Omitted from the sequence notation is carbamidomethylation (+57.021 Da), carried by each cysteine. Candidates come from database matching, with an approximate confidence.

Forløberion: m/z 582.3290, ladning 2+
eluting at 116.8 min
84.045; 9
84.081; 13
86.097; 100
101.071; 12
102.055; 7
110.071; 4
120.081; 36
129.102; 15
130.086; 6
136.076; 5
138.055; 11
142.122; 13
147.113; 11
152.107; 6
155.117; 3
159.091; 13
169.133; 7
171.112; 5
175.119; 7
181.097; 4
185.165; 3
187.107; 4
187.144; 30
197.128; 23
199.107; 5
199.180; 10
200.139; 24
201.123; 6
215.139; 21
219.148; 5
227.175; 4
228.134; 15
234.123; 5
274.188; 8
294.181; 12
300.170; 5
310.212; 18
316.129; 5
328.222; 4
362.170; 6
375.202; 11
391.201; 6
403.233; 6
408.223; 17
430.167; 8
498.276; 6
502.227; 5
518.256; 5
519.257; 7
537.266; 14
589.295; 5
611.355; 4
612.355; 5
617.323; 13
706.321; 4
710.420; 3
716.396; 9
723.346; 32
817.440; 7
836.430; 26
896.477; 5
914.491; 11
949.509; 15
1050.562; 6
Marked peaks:
147.113,y1
294.181,y2
408.223,y3
537.266,y4
723.346,y5
836.430,y6
949.509,y7
1050.562,y8
215.139,b2
328.222,b3
129.102,y1-H2O
130.086,y1-NH3
391.201,y3-NH3
519.257,y4-H2O
706.321,y5-NH3
197.128,b2-H2O
310.212,b3-H2O
187.144,a2
199.180,LL-CO internal
227.175,LL internal
300.170,LW internal
316.129,WE internal
84.045,Imm-E-H2O
84.081,Imm-K-NH3
86.097,Imm-L/I
102.055,Imm-E
120.081,Imm-F
159.091,Imm-W
Sequence: LTLLWENFK
How sure: secure, 99%
Other contenders: n/a
Modified residues: none | Calculated monoisotopic mass: 1162.6386 Da | Precursor error: +4.1 ppm | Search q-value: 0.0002 | Measured neutral mass: 1162.643 Da | Residues the ladder does not order: none

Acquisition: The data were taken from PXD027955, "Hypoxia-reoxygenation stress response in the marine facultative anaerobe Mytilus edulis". Sample organism: Mytilus edulis. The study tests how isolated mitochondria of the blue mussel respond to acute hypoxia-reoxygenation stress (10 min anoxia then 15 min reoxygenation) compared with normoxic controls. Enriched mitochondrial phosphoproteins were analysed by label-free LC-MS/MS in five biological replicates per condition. The sample: material: digestive gland mitochondria; extract: phosphoprotein enrichment; treatment: hypoxia-reoxygenation (10 min anoxia, 15 min reoxygenation). Digestion: trypsin. Which instrument? Q Exactive.